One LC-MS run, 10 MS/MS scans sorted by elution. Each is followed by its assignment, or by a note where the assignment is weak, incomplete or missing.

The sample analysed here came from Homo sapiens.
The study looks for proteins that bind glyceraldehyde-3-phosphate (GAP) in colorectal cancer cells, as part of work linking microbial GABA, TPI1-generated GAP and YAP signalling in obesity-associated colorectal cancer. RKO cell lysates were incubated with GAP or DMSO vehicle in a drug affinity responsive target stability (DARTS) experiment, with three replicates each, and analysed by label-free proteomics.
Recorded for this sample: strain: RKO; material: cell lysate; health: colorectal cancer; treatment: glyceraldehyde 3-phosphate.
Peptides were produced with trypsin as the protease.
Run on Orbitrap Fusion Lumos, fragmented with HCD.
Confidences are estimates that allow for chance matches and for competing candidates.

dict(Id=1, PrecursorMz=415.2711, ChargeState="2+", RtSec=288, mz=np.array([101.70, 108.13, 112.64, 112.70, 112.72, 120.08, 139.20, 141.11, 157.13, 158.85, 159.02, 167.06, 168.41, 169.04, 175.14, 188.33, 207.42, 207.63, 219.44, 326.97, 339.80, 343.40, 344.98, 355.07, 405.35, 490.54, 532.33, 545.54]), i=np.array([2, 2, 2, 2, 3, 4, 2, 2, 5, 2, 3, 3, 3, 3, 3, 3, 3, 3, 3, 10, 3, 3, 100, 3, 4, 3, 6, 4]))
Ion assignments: -
Candidates, best first: no reliable match

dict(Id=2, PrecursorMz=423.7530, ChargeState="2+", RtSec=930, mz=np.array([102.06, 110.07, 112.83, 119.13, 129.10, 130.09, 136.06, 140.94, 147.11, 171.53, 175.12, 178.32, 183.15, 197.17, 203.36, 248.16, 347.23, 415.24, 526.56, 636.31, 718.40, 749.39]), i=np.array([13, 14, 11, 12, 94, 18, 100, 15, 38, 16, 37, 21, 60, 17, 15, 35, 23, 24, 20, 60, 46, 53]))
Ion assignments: -
Candidates, best first: no confident match

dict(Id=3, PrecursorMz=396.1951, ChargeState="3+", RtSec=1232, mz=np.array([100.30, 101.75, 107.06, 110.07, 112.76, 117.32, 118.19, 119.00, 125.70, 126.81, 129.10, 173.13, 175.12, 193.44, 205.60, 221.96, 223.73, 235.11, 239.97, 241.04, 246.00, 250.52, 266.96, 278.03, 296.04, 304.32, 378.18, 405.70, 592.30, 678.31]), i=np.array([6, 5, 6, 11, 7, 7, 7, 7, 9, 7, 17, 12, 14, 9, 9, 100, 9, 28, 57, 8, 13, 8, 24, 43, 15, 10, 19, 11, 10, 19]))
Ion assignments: -
Candidates, best first: no peptide assigned

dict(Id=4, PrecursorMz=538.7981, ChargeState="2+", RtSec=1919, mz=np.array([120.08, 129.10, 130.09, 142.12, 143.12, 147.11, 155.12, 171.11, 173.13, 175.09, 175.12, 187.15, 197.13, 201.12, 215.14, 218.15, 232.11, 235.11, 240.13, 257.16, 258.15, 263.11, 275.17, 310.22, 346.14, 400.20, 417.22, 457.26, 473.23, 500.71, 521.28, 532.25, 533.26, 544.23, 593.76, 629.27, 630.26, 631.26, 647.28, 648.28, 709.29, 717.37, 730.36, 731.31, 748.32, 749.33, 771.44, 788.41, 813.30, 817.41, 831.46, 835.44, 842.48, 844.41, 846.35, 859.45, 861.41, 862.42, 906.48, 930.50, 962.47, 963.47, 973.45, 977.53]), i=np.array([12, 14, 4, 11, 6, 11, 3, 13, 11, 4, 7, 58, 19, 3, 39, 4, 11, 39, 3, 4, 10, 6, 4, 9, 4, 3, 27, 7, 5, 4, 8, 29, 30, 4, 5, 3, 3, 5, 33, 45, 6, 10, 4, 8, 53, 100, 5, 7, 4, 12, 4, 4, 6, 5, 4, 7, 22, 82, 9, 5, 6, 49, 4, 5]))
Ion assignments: -
Candidates, best first: none found

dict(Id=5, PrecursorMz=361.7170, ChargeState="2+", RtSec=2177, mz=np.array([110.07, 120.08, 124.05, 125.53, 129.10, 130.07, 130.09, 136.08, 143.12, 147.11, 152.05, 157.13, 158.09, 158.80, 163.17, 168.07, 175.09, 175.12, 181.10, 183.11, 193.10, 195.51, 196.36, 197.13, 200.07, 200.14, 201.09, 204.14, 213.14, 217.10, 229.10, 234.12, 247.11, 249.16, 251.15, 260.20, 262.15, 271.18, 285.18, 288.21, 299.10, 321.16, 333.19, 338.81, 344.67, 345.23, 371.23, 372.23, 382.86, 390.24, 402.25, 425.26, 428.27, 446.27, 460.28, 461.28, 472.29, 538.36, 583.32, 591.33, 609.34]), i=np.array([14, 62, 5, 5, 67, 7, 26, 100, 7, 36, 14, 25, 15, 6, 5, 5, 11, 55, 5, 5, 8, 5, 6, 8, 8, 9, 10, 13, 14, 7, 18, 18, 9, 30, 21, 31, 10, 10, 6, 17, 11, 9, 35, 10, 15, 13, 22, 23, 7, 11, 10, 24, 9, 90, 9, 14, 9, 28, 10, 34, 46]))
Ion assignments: -
Candidates, best first: unknown

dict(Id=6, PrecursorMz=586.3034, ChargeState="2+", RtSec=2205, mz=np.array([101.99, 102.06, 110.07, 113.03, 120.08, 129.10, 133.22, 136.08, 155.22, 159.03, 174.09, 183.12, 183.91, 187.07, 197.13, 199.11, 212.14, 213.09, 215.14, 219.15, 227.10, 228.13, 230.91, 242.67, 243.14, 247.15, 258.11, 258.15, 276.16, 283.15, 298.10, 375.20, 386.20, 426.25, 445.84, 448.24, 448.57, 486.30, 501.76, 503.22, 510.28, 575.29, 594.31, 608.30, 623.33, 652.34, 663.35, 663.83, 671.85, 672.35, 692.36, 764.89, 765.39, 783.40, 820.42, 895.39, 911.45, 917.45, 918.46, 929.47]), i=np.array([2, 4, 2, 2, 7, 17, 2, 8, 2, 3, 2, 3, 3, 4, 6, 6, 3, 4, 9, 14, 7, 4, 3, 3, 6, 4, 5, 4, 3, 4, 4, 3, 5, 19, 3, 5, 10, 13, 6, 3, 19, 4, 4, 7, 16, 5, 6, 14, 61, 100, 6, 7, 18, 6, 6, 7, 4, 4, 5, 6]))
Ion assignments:
102.06  a1
129.10  y1-H2O
215.14  a2
243.14  b2
258.15  y2-H2O
276.16  y2
486.30  y4
672.35  y6
783.40  y7-NH3
911.45  y8-H2O
929.47  y8
Candidates, best first:
1. ELEQGEPLEK (prob. 50%)

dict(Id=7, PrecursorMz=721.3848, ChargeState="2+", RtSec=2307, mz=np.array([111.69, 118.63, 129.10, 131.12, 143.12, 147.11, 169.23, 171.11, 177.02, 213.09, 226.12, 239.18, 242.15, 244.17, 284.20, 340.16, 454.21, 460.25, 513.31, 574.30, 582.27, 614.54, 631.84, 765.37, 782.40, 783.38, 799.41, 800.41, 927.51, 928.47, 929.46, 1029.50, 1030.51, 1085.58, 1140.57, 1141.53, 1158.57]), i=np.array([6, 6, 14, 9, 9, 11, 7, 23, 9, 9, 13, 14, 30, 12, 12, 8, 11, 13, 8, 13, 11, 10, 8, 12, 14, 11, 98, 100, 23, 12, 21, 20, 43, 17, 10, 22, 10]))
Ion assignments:
129.10  y1-H2O
143.12  a2
147.11  y1
171.11  b2
284.20  b3
454.21  internal PQNN
460.25  y4
513.31  b5
574.30  y5
582.27  internal PQNNQ
799.41  y7
800.41  y7 M+1
1029.50  y9
1030.51  y9 M+1
Candidates, best first:
1. GLLQTEPQNNQAK with an M+1 precursor (prob. 90%)
Bonds covered: 8 of 12; Order taken from the database: G1-L2, P7-Q8, N10-A12

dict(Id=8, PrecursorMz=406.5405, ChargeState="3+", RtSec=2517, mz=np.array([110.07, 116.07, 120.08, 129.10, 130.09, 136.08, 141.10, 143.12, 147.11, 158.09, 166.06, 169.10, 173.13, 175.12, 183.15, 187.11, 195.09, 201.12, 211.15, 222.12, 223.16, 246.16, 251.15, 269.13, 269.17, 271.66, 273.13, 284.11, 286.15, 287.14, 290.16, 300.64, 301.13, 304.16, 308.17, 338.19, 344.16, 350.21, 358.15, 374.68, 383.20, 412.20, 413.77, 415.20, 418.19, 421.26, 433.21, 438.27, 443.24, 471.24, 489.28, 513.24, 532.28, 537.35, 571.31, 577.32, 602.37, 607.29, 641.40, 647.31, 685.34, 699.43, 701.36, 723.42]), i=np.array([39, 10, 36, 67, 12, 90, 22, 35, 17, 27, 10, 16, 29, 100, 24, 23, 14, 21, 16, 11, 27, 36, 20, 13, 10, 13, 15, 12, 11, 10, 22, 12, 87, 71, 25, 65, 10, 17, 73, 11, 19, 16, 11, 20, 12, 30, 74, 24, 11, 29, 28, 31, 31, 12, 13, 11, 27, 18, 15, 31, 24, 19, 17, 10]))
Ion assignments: -
Candidates, best first: no reliable match

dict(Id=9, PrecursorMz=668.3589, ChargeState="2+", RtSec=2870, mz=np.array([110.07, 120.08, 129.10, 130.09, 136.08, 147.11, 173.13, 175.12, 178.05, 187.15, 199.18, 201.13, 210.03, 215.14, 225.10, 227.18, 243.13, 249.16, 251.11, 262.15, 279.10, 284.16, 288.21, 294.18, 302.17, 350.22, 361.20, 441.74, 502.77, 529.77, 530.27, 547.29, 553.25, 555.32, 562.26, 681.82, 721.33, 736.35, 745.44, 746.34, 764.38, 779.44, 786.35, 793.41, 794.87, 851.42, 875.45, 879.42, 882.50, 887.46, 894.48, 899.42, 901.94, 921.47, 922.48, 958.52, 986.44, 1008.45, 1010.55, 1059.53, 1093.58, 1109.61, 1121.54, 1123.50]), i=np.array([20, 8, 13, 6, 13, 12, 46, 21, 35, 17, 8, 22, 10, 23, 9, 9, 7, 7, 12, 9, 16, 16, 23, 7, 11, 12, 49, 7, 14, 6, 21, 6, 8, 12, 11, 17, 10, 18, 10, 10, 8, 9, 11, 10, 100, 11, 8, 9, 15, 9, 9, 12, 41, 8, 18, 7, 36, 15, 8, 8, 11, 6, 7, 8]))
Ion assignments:
120.08  F immonium
175.12  y1
215.14  a2
243.13  b2
288.21  y2
502.77  y8-H2O^2
547.29  y9^2
779.44  y6
894.48  y7
1093.58  y9
Candidates, best first:
1. EIAQDFKTDLR (prob. 30%)

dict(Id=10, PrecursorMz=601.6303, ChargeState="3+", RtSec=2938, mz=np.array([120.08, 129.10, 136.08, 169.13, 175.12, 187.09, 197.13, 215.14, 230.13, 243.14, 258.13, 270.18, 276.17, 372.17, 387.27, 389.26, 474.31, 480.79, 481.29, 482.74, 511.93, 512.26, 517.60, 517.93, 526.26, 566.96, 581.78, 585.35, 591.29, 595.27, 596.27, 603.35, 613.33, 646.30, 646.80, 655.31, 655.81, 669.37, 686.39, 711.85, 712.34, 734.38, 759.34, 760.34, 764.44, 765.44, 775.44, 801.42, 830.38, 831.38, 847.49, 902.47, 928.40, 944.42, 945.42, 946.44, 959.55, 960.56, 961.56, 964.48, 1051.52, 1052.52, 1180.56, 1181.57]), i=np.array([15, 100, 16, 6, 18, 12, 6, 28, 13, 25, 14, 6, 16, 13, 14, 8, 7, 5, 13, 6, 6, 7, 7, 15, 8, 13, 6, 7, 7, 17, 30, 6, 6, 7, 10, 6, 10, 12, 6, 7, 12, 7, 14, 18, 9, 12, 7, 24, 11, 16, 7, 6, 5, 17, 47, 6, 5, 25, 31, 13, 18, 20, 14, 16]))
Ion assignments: -
Candidates, best first: none found